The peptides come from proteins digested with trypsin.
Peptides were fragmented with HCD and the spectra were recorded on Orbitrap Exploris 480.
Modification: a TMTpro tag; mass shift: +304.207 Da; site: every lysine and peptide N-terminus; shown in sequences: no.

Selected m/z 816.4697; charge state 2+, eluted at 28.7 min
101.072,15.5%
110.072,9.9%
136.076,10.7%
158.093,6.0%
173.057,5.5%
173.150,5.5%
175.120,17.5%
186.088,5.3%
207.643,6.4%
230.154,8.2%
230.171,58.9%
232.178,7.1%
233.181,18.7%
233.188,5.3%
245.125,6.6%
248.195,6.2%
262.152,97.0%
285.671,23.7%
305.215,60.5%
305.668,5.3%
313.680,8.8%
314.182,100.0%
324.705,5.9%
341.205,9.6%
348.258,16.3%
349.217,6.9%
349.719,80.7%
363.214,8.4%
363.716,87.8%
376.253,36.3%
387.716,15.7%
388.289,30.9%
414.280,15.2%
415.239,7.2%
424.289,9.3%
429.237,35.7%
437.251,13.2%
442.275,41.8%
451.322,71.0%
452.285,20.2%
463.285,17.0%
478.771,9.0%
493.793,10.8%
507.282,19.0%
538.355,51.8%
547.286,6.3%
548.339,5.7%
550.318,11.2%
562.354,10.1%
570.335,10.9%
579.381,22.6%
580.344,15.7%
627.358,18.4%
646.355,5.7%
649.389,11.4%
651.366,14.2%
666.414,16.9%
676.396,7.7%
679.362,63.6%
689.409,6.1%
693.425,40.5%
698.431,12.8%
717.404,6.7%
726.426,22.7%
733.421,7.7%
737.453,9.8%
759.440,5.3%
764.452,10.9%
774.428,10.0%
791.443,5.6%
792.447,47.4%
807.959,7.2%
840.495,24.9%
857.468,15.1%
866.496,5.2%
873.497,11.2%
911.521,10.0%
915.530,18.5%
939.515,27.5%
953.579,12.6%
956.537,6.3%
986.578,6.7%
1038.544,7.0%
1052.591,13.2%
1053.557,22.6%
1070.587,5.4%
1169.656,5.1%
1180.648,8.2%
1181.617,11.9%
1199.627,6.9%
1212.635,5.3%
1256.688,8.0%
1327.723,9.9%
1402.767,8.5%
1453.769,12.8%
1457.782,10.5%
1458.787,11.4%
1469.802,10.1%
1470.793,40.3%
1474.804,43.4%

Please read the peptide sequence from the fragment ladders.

The precursor m/z of 816.4697 at charge 2+ translates to a neutral mass of 1630.925 Da.

y-ion series, C-terminus onward, starting at 19.018 (water plus a proton):
y1 175.120: +156.102 = R
y2 262.152: +87.032 = S
y(n) 547.286: +285.134 = maybe E + R, or V + W; order not shown
y(n) 646.355: +99.069 = V
y(n) 759.440: +113.085 = L/I
y(n) 915.530: +156.090 = maybe R, or G + V; order not shown
y(n) 1052.591: +137.061 = H
y(n) 1180.648: +128.057 = Q
Gap between the last y ion and the whole peptide (MH+): 451.28 = F with the terminal +304.21

Series: b; read from: N-terminus; start: a proton (1.007):
b1 452.285: +451.278 = F with the terminal +304.21
b2 580.344: +128.059 = Q
b3 717.404: +137.060 = H
b4 774.428: +57.024 = G
b5 873.497: +99.069 = V
b6 986.578: +113.081 = L/I

So far the sequence reads FQHGVLV<gap 285.134>SR, with masses in place of the unread parts. I and L are not distinguished.

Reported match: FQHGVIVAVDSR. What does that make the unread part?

285.134: AVD, 285.132 by calculation
Total: 1630.912 Da calculated, 1630.925 Da from the precursor.

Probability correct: 0.98
Ion assignments:
* 262.152 = y2
* 305.215 = intact tag
* 840.495 = y8-H2O
* 452.285 = b1
* 915.530 = y9
* 175.120 = y1
* 580.344 = b2
* 101.072 = imm(Q)
* 1052.591 = y10
* 873.497 = b5
* 570.335 = b8-NH3++
* 493.793 = b6++
* 774.428 = b4
* 110.072 = imm(H)
* 424.289 = a1
* 1180.648 = y11
* 807.959 = prec-NH3++
* 986.578 = b6
* 717.404 = b3
* 245.125 = y2-NH3
* 547.286 = y5
* 689.409 = a3
* 158.093 = y1-NH3
* 646.355 = y6
* 759.440 = y7
Probably mixed in: ASSELFNQK/2 at m/z 816.47, with y1 451.322, b2 463.285, b3 550.318, y2 579.381, b4 679.362, y3 693.425, b5 792.447, b6 939.515, y5 953.579, b7 1053.557, y7 1169.656, b8 1181.617, y8 1256.688